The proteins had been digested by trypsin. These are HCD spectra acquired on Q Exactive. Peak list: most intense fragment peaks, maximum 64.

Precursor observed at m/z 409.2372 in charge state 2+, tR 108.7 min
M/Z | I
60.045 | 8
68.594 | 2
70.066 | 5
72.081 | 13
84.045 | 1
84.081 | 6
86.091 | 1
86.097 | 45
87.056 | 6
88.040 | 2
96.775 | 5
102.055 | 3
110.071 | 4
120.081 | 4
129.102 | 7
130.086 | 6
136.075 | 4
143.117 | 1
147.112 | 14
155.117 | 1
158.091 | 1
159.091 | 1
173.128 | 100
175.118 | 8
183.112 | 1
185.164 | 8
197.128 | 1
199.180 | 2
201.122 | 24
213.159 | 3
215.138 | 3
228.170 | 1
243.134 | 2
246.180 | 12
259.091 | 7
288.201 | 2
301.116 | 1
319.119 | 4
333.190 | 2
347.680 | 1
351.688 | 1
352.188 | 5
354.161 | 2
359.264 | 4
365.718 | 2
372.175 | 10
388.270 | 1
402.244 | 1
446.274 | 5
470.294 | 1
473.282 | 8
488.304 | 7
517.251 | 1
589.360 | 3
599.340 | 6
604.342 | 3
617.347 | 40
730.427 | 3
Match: TVEELVK (prob. 70%); or SIEELVK (prob. 20%)
Different peptides fit this precursor.
Precursor neutral mass: 816.460 Da
Interpreted peaks, assuming the first: {"147.112": "y1", "246.180": "y2", "359.264": "y3", "488.304": "y4", "617.347": "y5", "201.122": "b2", "129.102": "y1-H2O", "130.086": "y1-NH3", "228.170": "y2-H2O", "470.294": "y4-H2O", "599.340": "y5-H2O", "183.112": "b2-H2O", "173.128": "a2", "185.164": "int. LV-CO", "213.159": "int. LV", "215.138": "int. EL-CO", "243.134": "int. EL", "259.091": "int. EE", "372.175": "int. EEL", "72.081": "immonium V", "84.045": "immonium E-H2O", "84.081": "immonium K-NH3", "86.097": "immonium L/I", "102.055": "immonium E"}